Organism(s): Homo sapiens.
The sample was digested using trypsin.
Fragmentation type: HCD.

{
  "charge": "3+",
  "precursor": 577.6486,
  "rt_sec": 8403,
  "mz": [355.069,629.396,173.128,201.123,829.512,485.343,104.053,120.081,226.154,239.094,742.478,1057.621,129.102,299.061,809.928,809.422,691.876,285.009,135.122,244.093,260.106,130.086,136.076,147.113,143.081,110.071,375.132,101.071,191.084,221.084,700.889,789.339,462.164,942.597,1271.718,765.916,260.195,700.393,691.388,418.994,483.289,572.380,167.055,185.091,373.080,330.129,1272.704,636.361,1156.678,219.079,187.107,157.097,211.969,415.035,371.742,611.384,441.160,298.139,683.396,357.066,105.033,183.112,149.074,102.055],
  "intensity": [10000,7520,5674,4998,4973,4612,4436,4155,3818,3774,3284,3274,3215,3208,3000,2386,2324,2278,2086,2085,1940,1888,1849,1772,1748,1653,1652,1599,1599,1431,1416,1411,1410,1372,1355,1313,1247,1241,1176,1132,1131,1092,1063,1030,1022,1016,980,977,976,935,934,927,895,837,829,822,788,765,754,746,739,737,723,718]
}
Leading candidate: ISMQDVDLSLGSPKLK
Chance of being right: 0.99
PTMs: none | Error: -2.6 ppm | Bonds covered: 14 of 15 | Neutral mass: 1729.924 Da | Order taken from the database: P13-K14
Matched peaks:
* 147.113 = y(1)
* 260.195 = y(2)
* 485.343 = y(4)
* 572.380 = y(5)
* 629.396 = y(6)
* 742.478 = y(7)
* 371.742 = y(7)(2+)
* 829.512 = y(8)
* 942.597 = y(9)
* 1057.621 = y(10)
* 1156.678 = y(11)
* 1271.718 = y(12)
* 636.361 = y(12)(2+)
* 700.393 = y(13)(2+)
* 765.916 = y(14)(2+)
* 809.422 = y(15)(2+)
* 201.123 = b(2)
* 789.339 = b(7)
* 129.102 = y(1)-H2O
* 130.086 = y(1)-NH3
* 611.384 = y(6)-H2O
* 691.388 = y(13)-H2O(2+)
* 691.876 = y(13)-NH3(2+)
* 183.112 = b(2)-H2O
* 173.128 = a(2)
* 157.097 = SP-CO internal
* 185.091 = SP internal
* 191.084 = SM-CO internal
* 219.079 = SM internal
* 226.154 = PK internal
* 244.093 = QD internal
* 260.106 = MQ internal
* 330.129 = DVD internal
* 375.132 = MQD internal
* 462.164 = SMQD internal
* 101.071 = immonium Q
* 104.053 = immonium M
* 700.889 = y(13)(2+)+i
* 809.928 = y(15)(2+)+i